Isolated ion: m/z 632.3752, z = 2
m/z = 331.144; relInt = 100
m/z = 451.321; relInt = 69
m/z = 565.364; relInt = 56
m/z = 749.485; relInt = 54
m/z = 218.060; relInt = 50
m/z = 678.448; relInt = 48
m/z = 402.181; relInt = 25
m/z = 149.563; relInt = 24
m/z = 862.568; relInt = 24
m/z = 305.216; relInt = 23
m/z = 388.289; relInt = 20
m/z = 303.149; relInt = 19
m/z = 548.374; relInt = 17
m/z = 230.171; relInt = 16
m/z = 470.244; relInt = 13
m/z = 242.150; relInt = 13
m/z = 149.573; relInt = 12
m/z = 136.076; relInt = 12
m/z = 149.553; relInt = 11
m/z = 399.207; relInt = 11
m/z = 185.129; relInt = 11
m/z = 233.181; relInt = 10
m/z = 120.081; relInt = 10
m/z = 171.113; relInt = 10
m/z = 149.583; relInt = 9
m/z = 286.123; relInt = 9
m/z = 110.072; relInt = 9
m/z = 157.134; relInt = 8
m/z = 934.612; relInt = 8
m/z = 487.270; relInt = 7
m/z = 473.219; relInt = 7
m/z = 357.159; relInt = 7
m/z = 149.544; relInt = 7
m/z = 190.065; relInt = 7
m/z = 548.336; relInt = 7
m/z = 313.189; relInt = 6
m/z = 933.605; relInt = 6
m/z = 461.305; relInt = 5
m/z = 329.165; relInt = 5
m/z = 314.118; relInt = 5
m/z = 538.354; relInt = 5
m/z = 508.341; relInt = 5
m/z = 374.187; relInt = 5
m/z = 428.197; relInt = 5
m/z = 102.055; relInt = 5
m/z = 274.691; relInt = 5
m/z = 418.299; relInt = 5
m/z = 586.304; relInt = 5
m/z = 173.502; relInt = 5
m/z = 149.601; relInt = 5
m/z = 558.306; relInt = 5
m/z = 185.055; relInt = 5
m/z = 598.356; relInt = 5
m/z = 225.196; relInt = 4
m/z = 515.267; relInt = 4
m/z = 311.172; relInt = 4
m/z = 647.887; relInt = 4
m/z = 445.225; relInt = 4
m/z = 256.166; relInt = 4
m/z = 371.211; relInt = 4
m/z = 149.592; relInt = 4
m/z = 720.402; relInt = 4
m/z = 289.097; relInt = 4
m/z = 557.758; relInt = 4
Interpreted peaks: y1 (451.321); y2 (565.364); y3 (678.448); y4 (749.485); y5 (862.568); y6 (933.605); b2 (218.060); b3 (331.144); b4 (402.181); b5 (515.267); b6 (586.304); y2-NH3 (548.336); a2 (190.065); a3 (303.149); a4 (374.187); a5 (487.270); a6 (558.306); internal-LA-CO (157.134); internal-GL (171.113); internal-LA (185.129); internal-GLA (242.150); internal-ALA (256.166); whole tag (305.216)
Leading candidate: C[Carbamidomethyl]GLALALNK[TMTpro] (very strong)
Mods: carbamidomethylation on C1 and a TMTpro tag on K9
Elemental formula: C49[13C]7H99N13[15N]2O15S
Calculated monoisotopic mass: 1262.7341 Da
Share of listed intensity explained: 64%
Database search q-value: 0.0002
From protein: Stalled ribosome sensor GCN1 (Gcn1, E9PVA8)
Precursor neutral mass: 1262.736 Da

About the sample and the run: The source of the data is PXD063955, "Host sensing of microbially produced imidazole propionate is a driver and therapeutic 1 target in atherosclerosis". The sample derives from Mus musculus. The enzyme used for digestion was trypsin. Spectra from Orbitrap Fusion, fragmentation method HCD.